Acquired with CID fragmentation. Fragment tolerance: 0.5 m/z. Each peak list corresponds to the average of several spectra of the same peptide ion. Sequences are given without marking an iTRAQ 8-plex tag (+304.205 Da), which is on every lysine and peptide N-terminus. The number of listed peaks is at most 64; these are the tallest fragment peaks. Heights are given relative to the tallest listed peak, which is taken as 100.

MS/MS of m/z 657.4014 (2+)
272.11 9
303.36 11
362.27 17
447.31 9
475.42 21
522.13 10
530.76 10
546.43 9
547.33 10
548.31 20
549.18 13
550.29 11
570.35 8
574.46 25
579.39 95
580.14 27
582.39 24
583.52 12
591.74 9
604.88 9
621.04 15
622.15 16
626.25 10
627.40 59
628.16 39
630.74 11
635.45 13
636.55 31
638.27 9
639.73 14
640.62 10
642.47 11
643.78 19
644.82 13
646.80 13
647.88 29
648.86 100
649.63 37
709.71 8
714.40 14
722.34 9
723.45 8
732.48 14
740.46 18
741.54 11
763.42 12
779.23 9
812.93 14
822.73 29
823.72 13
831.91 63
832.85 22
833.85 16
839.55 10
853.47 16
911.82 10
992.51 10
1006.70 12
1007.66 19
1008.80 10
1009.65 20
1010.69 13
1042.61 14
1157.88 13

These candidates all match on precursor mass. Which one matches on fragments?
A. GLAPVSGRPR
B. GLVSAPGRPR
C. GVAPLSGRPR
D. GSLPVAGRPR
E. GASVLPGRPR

Option B.

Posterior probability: 0.99
Fragment matches: 272.11 y2, 362.27 b1, 447.31 a2, 475.42 b2, 546.43 a3, 574.46 b3, 582.39 y5, 583.52 y5 iso1, 648.86 prec-H2O++, 714.40 b5-H2O, 732.48 b5, 740.46 y7, 741.54 y7 iso1, 839.55 y8, 1042.61 b8